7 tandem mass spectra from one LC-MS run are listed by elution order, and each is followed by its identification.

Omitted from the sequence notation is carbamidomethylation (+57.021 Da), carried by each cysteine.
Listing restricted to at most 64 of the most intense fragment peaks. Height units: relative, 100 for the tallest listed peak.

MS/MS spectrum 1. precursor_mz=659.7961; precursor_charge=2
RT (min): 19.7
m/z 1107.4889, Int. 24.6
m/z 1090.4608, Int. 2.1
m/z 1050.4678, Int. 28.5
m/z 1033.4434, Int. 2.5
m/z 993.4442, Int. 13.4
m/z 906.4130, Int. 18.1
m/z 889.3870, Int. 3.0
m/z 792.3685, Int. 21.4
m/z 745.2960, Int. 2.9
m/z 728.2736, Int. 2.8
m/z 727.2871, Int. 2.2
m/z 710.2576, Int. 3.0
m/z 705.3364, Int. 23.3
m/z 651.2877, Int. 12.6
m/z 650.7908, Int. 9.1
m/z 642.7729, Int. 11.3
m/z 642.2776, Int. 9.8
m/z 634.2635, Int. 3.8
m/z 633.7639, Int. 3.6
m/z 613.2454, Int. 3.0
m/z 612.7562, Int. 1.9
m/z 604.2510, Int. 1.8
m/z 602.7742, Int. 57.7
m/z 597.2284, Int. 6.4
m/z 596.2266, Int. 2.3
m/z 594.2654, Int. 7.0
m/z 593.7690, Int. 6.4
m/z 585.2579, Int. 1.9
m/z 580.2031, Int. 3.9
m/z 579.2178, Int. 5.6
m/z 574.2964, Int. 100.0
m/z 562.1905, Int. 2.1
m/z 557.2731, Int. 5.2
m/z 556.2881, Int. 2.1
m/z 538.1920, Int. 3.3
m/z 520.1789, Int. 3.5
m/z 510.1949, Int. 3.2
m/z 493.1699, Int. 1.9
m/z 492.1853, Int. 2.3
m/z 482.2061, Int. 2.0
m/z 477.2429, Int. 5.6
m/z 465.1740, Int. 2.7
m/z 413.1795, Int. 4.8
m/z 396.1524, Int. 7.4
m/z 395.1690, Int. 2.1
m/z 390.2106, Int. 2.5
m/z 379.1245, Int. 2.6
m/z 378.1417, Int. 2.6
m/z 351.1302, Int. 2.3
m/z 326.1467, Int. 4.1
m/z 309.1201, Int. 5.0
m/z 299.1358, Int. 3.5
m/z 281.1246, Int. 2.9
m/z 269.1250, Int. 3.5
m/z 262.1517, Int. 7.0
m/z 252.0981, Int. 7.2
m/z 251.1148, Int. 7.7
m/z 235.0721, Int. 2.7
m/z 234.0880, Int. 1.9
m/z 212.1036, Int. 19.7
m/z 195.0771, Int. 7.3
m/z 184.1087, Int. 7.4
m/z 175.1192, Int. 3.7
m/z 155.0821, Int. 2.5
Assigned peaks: 175.1192 y1+ | 262.1517 y2+ | 390.2106 y3+ | 477.2429 y4+ | 574.2964 y5+ | 705.3364 y6+ | 792.3685 y7+ | 906.4130 y8+ | 993.4442 y9+ | 1050.4678 y10+ | 1107.4889 y11+ | 602.7742 y12++ | 212.1036 b2+ | 269.1250 b3+ | 326.1467 b4+ | 413.1795 b5+ | 745.2960 b8+ | 556.2881 y5-H2O+ | 557.2731 y5-NH3+ | 889.3870 y8-NH3+ | 1033.4434 y10-NH3+ | 1090.4608 y11-NH3+ | 593.7690 y12-H2O++ | 594.2654 y12-NH3++ | 195.0771 b2-NH3+ | 251.1148 b3-H2O+ | 252.0981 b3-NH3+ | 309.1201 b4-NH3+ | 395.1690 b5-H2O+ | 396.1524 b5-NH3+ | 510.1949 b6-NH3+ | 597.2284 b7-NH3+ | 727.2871 b8-H2O+ | 728.2736 b8-NH3+ | 184.1087 a2+ | 650.7908 precursor-H2O++ | 651.2877 precursor-NH3++ | 155.0821 PG internal | 299.1358 PGGS internal
Best hit: NPGGSNSMPSQSR
Estimated probability: 0.99
Modified residues: none; Precursor error: +3.4 ppm; From protein: Protein Smaug homolog 2 (SAMD4B, Q5PRF9); Residues the ladder does not order: none

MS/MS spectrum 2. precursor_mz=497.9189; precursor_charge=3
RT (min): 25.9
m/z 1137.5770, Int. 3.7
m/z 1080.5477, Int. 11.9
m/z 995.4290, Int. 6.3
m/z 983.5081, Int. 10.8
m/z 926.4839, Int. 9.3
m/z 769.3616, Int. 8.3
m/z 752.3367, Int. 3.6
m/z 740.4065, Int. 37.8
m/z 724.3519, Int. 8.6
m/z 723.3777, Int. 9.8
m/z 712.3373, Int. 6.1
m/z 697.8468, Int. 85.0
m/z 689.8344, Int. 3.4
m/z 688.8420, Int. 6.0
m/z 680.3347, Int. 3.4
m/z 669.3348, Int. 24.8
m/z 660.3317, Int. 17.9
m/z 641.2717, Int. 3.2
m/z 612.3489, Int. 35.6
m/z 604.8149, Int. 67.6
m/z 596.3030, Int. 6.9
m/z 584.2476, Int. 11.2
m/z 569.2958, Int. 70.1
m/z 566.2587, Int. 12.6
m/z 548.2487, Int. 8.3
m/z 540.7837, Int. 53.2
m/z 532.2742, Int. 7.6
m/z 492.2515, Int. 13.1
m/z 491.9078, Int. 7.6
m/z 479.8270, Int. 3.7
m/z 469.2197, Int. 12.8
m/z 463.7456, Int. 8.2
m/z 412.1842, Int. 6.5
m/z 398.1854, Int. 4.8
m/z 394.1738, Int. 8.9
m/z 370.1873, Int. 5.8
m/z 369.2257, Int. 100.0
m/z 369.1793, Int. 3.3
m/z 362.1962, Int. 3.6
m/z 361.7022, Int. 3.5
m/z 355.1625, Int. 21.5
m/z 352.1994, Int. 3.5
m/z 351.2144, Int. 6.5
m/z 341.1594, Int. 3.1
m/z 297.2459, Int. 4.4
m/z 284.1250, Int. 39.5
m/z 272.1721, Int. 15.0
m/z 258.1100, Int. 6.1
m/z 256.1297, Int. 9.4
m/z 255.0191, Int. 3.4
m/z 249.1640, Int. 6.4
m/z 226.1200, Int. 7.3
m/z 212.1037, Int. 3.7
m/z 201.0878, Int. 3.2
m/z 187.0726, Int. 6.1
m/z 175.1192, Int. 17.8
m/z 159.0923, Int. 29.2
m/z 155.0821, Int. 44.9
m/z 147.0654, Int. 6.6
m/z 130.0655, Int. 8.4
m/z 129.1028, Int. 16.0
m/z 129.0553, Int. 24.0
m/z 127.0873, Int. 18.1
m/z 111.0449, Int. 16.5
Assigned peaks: 175.1192 y1+ | 272.1721 y2+ | 369.2257 y3+ | 249.1640 y4++ | 612.3489 y5+ | 740.4065 y6+ | 926.4839 y7+ | 463.7456 y7++ | 983.5081 y8+ | 540.7837 y9++ | 1137.5770 y10+ | 569.2958 y10++ | 604.8149 y11++ | 669.3348 y12++ | 697.8468 y13++ | 155.0821 b2+ | 284.1250 b3+ | 355.1625 b4+ | 412.1842 b5+ | 566.2587 b7+ | 752.3367 b8+ | 995.4290 b10+ | 351.2144 y3-H2O+ | 352.1994 y3-NH3+ | 723.3777 y6-NH3+ | 361.7022 y6-H2O++ | 362.1962 y6-NH3++ | 532.2742 y9-NH3++ | 596.3030 y11-NH3++ | 660.3317 y12-H2O++ | 688.8420 y13-H2O++ | 394.1738 b5-H2O+ | 548.2487 b7-H2O+ | 127.0873 a2+ | 256.1297 a3+ | 187.0726 GE internal | 201.0878 EA internal | 212.1037 GPG internal | 226.1200 AGP internal | 258.1100 GEA internal | 341.1594 PGW internal | 398.1854 GPGW internal | 469.2197 PGWQ internal | 584.2476 PGWQD internal | 159.0923 immonium W
Best hit: PGEAGPGWQDKPPR
Estimated probability: 0.99
Modified residues: none; Precursor error: +5.5 ppm; From protein: Protein Smaug homolog 2 (SAMD4B, Q5PRF9); Residues the ladder does not order: none

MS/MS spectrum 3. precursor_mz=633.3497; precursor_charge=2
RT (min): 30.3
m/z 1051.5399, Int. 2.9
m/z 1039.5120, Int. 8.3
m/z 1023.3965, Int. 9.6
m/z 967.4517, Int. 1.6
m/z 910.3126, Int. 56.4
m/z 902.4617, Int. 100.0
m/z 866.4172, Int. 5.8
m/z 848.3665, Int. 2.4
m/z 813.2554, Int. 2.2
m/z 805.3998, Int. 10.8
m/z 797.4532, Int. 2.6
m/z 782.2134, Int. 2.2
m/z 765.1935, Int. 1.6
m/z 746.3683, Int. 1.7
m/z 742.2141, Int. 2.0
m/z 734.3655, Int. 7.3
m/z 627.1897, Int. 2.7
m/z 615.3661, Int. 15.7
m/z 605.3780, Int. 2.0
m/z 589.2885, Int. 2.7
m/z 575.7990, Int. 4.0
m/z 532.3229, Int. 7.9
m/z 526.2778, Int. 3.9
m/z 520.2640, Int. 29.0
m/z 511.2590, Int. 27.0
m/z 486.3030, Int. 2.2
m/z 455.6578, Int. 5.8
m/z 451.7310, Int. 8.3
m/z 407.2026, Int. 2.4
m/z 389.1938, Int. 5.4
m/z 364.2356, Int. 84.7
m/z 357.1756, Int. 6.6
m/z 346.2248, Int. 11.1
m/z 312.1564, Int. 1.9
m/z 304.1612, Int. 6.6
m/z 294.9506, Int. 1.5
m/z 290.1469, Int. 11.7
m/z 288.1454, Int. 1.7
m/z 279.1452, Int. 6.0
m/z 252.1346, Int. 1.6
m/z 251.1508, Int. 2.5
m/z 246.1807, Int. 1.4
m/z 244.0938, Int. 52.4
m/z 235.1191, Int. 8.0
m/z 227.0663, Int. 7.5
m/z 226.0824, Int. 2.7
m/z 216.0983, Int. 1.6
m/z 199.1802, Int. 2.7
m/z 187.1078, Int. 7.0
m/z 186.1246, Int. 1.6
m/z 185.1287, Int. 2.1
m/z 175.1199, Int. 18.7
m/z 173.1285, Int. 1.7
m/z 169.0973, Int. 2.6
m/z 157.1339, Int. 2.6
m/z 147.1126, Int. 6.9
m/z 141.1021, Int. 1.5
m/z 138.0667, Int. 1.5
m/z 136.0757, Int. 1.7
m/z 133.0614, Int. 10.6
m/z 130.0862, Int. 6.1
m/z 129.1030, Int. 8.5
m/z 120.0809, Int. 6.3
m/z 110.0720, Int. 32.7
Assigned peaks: 175.1199 y1+ | 290.1469 y2+ | 734.3655 y6+ | 805.3998 y7+ | 902.4617 y8+ | 451.7310 y8++ | 1039.5120 y9+ | 520.2640 y9++ | 364.2356 b3+ | 532.3229 b5+ | 511.2590 y9-H2O++ | 346.2248 b3-H2O+ | 615.3661 b6-H2O+ | 199.1802 a2+ | 141.1021 PA-CO internal | 169.0973 PA internal | 235.1191 HP internal | 251.1508 IH internal | 407.2026 HPAT internal | 110.0720 immonium H
Best hit: LIHPATTLEDR
Estimated probability: 0.99
Modified residues: none; Precursor error: +5.8 ppm; From protein: Protein Smaug homolog 2 (SAMD4B, Q5PRF9); Residues the ladder does not order: T6-E9

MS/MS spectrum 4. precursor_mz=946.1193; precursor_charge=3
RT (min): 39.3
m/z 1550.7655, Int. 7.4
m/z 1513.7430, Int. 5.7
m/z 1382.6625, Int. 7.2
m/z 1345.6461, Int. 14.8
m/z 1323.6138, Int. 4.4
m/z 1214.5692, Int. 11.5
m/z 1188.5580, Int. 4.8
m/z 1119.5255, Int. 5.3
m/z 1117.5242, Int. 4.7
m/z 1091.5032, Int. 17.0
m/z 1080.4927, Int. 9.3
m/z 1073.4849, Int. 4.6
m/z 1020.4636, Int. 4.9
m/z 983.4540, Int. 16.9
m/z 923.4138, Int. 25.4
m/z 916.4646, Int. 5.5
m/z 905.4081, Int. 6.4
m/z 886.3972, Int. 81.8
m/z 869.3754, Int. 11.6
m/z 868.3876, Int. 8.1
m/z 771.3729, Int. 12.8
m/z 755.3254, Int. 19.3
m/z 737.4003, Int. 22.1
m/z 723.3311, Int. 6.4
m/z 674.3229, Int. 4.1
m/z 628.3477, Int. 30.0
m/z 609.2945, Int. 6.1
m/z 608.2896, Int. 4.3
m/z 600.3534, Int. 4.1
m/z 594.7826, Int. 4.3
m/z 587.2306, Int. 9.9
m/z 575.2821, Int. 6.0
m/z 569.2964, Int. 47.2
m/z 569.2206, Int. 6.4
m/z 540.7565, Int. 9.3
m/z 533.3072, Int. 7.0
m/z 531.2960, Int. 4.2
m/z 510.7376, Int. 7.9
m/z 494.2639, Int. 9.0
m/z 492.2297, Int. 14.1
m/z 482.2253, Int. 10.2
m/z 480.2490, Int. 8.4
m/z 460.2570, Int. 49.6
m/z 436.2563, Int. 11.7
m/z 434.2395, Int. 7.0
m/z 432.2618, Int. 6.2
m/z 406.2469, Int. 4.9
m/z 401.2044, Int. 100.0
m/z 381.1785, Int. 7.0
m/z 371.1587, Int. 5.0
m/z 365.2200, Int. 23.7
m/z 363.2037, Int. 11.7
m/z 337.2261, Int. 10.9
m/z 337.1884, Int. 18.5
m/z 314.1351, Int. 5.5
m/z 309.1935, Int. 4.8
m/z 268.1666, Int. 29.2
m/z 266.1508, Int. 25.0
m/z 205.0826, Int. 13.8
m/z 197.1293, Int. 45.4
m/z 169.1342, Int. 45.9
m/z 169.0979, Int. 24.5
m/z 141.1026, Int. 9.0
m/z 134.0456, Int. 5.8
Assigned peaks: 134.0456 y1+ | 205.0826 y2+ | 401.2044 y4+ | 569.2964 y6+ | 1323.6138 y14+ | 381.1785 b4+ | 480.2490 b5+ | 609.2945 b6+ | 723.3311 b7+ | 886.3972 b8+ | 983.4540 b9+ | 1080.4927 b10+ | 1345.6461 b13+ | 1513.7430 b15+ | 868.3876 b8-H2O+ | 869.3754 b8-NH3+ | 266.1508 PPA internal | 268.1666 PAV internal | 314.1351 PTD internal | 337.1884 PAPA internal | 363.2037 PPPA internal | 365.2200 PPAV internal | 371.1587 PTDG internal | 434.2395 PPAPA internal | 436.2563 PAPVA internal | 460.2570 PPPPA internal | 482.2253 PAPTD internal | 494.2639 PPAVE internal | 531.2960 PPPAPA internal | 533.3072 PAPAPV internal | 587.2306 PTDGSE internal
Best hit: DPPAVENYPPPPAPAPTDGSEPAPAPVAD
Estimated probability: 0.90
Modified residues: none; Precursor error: +4.3 ppm; From protein: Protein Smaug homolog 2 (SAMD4B, Q5PRF9); Residues the ladder does not order: D1-A4, P11-A13, P14-A15, P16-A23, P24-A25, P26-V27

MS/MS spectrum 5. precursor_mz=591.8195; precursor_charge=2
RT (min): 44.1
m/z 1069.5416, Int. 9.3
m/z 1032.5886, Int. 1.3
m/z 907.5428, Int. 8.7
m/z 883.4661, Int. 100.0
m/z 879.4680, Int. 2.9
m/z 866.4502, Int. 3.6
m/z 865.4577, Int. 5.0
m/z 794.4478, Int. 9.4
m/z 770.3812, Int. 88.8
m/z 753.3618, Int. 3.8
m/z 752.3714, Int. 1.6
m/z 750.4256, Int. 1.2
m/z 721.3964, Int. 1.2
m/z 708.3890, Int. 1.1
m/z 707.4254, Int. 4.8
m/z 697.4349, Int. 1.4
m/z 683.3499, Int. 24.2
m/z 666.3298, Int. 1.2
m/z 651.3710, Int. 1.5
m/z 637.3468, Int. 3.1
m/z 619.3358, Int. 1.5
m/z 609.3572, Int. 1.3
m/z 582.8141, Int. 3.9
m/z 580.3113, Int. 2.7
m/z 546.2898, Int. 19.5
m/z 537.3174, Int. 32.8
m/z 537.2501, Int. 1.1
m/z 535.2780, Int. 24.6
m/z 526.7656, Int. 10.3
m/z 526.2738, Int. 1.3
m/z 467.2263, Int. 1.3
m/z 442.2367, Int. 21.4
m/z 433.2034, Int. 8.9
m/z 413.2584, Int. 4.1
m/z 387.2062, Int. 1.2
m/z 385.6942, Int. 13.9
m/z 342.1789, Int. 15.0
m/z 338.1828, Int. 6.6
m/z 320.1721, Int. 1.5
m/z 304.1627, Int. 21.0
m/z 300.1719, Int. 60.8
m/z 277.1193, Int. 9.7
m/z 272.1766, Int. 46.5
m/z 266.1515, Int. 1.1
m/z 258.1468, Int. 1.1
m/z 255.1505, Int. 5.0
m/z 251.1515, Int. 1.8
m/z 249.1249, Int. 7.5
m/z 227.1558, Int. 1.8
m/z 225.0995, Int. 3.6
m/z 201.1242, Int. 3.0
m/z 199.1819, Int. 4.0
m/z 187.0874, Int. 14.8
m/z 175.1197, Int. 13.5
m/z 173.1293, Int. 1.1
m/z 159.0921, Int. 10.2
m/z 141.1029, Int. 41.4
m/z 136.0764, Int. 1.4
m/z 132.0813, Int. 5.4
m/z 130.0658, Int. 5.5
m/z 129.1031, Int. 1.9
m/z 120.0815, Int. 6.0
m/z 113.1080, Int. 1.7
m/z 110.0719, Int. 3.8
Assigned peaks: 175.1197 y1+ | 304.1627 y2+ | 433.2034 y3+ | 546.2898 y4+ | 683.3499 y5+ | 342.1789 y5++ | 770.3812 y6+ | 385.6942 y6++ | 883.4661 y7+ | 442.2367 y7++ | 1069.5416 y8+ | 535.2780 y8++ | 300.1719 b2+ | 413.2584 b3+ | 637.3468 b5+ | 750.4256 b6+ | 879.4680 b7+ | 752.3714 y6-H2O+ | 753.3618 y6-NH3+ | 865.4577 y7-H2O+ | 526.2738 y8-H2O++ | 526.7656 y8-NH3++ | 619.3358 b5-H2O+ | 272.1766 a2+ | 609.3572 a5+ | 582.8141 precursor-H2O++ | 173.1293 LS-CO internal | 201.1242 LS internal | 225.0995 SH internal | 251.1515 HL internal | 320.1721 LSH-H2O internal | 338.1828 LSH internal | 387.2062 WLS internal | 467.2263 SHLE internal | 110.0719 immonium H | 159.0921 immonium W
Best hit: LWLSHLEER
Estimated probability: 0.99
Modified residues: none; Precursor error: +4.3 ppm; From protein: Protein Smaug homolog 2 (SAMD4B, Q5PRF9); Residues the ladder does not order: none

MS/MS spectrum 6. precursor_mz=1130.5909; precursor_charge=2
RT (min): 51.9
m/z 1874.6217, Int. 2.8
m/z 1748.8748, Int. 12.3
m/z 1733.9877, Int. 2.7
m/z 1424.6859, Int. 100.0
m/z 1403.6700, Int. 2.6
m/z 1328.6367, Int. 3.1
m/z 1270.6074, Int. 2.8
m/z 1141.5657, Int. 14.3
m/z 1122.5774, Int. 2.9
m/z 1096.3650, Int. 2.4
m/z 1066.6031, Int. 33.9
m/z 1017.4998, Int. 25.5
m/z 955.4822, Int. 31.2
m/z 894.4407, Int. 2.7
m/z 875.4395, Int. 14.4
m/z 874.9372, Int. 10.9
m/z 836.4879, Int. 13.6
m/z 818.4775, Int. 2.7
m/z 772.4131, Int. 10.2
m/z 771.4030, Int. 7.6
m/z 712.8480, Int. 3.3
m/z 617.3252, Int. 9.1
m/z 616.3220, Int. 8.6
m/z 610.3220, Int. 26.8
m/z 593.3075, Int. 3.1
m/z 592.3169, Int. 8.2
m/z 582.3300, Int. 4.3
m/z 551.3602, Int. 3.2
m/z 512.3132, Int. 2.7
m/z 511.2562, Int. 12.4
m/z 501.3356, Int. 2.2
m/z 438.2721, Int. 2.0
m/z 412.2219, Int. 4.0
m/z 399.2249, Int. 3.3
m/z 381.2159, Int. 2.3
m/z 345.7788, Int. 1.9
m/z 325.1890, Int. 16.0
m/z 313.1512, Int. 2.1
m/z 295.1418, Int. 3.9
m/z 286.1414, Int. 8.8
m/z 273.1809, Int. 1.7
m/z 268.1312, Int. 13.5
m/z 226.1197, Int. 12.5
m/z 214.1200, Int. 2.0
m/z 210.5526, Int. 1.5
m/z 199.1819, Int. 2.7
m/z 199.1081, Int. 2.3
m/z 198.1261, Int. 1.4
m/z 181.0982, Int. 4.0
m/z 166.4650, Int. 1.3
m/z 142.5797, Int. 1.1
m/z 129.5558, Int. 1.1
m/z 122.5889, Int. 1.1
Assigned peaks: 771.4030 y7+ | 955.4822 y9+ | 1141.5657 y10+ | 1270.6074 y11+ | 1424.6859 y13+ | 712.8480 y13++ | 1748.8748 y16+ | 874.9372 y16++ | 1017.4998 y19++ | 512.3132 b5+ | 836.4879 b8+ | 818.4775 b8-H2O+ | 199.1819 a2+ | 181.0982 PT-H2O internal | 198.1261 PQ-CO internal | 199.1081 PT internal | 226.1197 PQ internal | 268.1312 PTS-H2O internal | 286.1414 PTS internal | 295.1418 SPQ-H2O internal | 313.1512 SPQ internal | 325.1890 PQV internal | 399.2249 IPTS internal | 412.2219 SPQV internal | 511.2562 PTSPQ internal | 610.3220 PTSPQV internal | 875.4395 y16++ iso1
Best hit: LIPTSPQVPGEWPSPEELGAR
Estimated probability: 0.90
Modified residues: none; Precursor error: +6.1 ppm; From protein: Protein Smaug homolog 2 (SAMD4B, Q5PRF9); Residues the ladder does not order: P3-S5, P6-V8, P9-G10, P13-S14, P15-R21

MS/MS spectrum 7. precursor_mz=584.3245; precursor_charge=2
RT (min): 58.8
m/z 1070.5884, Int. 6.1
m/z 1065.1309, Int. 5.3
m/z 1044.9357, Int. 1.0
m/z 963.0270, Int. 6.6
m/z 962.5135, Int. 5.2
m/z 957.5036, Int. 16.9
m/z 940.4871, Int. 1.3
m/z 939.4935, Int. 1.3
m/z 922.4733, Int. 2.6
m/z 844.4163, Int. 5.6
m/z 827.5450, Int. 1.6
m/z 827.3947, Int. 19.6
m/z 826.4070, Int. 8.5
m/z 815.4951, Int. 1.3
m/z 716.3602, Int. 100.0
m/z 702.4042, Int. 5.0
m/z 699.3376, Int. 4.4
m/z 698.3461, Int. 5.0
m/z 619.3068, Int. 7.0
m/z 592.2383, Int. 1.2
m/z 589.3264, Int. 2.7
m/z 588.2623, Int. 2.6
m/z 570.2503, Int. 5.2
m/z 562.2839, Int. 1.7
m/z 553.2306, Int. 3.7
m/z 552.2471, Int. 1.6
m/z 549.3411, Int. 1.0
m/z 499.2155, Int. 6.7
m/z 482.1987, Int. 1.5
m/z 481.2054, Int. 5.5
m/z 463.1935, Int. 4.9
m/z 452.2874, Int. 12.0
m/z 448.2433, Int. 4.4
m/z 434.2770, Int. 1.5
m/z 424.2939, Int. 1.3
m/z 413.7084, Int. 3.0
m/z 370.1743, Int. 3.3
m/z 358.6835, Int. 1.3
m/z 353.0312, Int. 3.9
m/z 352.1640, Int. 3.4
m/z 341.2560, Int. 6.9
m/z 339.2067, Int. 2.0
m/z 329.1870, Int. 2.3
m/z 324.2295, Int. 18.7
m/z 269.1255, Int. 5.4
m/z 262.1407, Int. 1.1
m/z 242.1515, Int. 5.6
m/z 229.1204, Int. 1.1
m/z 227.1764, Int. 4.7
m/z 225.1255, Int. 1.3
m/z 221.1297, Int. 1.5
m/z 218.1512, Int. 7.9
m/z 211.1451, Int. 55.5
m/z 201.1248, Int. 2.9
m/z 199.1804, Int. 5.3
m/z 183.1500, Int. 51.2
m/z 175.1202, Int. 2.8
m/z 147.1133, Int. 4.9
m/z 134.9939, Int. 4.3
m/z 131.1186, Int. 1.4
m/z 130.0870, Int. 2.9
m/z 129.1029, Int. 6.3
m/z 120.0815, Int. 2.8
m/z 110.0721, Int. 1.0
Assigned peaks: 147.1133 y1+ | 218.1512 y2+ | 448.2433 y4+ | 562.2839 y5+ | 619.3068 y6+ | 716.3602 y7+ | 358.6835 y7++ | 844.4163 y8+ | 957.5036 y9+ | 1070.5884 y10+ | 211.1451 b2+ | 324.2295 b3+ | 452.2874 b4+ | 549.3411 b5+ | 129.1029 y1-H2O+ | 130.0870 y1-NH3+ | 201.1248 y2-NH3+ | 329.1870 y3-H2O+ | 698.3461 y7-H2O+ | 699.3376 y7-NH3+ | 826.4070 y8-H2O+ | 827.3947 y8-NH3+ | 413.7084 y8-H2O++ | 939.4935 y9-H2O+ | 434.2770 b4-H2O+ | 183.1500 a2+ | 424.2939 a4+ | 199.1804 LL-CO internal | 227.1764 LL internal | 242.1515 LQ internal | 269.1255 PGN internal | 339.2067 LQP internal | 370.1743 PGNT internal | 499.2155 PGNTE internal | 570.2503 PGNTEA internal
Best hit: PLLQPGNTEAK
Estimated probability: 0.99
Modified residues: none; Precursor error: +4.2 ppm; From protein: Protein Smaug homolog 2 (SAMD4B, Q5PRF9); Residues the ladder does not order: T8-E9

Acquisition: The sample analysed here came from Homo sapiens. The fragments were produced by HCD.